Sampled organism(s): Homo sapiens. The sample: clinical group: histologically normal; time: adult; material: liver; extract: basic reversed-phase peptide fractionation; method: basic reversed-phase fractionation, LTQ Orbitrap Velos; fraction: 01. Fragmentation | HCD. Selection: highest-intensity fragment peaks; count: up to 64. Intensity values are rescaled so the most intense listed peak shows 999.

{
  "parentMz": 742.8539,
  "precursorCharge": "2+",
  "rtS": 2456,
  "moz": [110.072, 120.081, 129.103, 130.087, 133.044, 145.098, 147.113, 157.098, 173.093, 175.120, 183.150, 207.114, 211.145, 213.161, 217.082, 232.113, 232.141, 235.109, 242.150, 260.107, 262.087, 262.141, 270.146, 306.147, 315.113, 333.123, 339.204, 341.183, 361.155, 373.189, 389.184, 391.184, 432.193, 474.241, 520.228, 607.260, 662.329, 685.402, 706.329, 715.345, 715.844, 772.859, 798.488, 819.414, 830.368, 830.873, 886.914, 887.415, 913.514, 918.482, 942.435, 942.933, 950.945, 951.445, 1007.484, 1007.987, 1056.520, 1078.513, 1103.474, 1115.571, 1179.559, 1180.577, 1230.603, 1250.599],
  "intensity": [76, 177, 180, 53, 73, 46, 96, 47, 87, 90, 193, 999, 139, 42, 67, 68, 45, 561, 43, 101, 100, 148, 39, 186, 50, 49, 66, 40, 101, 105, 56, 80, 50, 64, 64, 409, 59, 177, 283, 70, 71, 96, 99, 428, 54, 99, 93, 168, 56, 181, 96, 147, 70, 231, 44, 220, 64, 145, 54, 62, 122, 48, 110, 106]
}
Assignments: 147.113 (y1 +K) | 262.141 (y2 +D) | 391.184 (y3 +E) | 520.228 (y4 +E) | 607.260 (y5 +S) | 706.329 (y6 +V) | 819.414 (y7 +L) | 918.482 (y8 +V) | 1078.513 (y9 +C[Carbamidomethyl]) | 1179.559 (y10 +T) | 1250.599 (y11 +A) | 235.109 (b2 +SF) | 306.147 (b3 +A) | 129.103 (y1-H2O) | 130.087 (y1-NH3) | 389.184 (b4-H2O) | 207.114 (a2) | 145.098 (internal AT-CO) | 173.093 (internal AT) | 213.161 (internal VL) | 217.082 (internal SE) | 232.113 (internal C[Carbamidomethyl]V-CO) | 260.107 (internal C[Carbamidomethyl]V) | 262.087 (internal TC[Carbamidomethyl]) | 315.113 (internal ATC[Carbamidomethyl]-H2O) | 333.123 (internal ATC[Carbamidomethyl]) | 361.155 (internal TC[Carbamidomethyl]V) | 373.189 (internal C[Carbamidomethyl]VL) | 432.193 (internal ATC[Carbamidomethyl]V) | 474.241 (internal TC[Carbamidomethyl]VL) | 120.081 (imm F) | 133.044 (imm C(cam))
Suggested sequence: SFATC[Carbamidomethyl]VLVSEEDK - high, 99%
Elemental formula: C63H101N15O24S | Share of listed intensity explained: 64% | Backbone bonds with an ion: 11 of 12 | From protein: Fructose-1,6-bisphosphatase 1 (FBP1, P09467) | Taxon: Homo sapiens